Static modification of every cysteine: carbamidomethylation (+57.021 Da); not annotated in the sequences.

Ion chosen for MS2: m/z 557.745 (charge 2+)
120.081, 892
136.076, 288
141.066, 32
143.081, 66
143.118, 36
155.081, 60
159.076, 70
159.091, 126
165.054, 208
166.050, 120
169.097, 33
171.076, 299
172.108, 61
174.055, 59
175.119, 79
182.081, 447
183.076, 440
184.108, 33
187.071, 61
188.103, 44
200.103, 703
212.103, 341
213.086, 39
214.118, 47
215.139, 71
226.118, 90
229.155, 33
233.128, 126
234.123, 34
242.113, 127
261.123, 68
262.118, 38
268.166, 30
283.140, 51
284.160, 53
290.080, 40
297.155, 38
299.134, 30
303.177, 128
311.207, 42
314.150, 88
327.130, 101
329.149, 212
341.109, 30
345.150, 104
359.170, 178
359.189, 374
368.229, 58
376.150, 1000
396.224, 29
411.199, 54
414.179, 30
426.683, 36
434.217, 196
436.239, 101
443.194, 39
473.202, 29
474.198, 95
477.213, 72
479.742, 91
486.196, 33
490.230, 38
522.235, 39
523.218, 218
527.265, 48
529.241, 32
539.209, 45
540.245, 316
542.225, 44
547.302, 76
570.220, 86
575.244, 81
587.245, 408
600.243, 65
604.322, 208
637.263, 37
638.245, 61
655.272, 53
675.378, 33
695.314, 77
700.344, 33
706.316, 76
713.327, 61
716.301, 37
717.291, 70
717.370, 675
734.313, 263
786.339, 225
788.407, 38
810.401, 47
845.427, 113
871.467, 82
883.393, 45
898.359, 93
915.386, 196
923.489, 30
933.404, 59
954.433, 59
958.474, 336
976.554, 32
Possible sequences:
1. AQPYDPNFY	confident
Matched intensity: 50% | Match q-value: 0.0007 | Specificity: one end was not made by the enzyme | Stretches of unproven order: A1-Q2
Ions assigned:
Imm-F	120.081
Imm-Y	136.076
a2	172.108
y1	182.081
b2-NH3	183.076
b2	200.103
b3	297.155
int. DPN	327.130
y2	329.149
int. PNF	359.170
int. PYD	376.150
y3	443.194
int. PYDP	473.202
int. DPNF	474.198
y4-H2O	522.235
y4-NH3	523.218
y4	540.245
b5	575.244
int. PYDPN	587.245
y5-H2O	637.263
y5-NH3	638.245
y5	655.272
int. PYDPNF	734.313
b7	786.339
y7-NH3	898.359
y7	915.386
b8	933.404

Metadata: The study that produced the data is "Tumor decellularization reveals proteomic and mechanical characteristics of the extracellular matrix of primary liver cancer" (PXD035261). The sample originates from Homo sapiens. Protease used: trypsin. Recorded with HCD fragmentation (instrument: Orbitrap Fusion Lumos).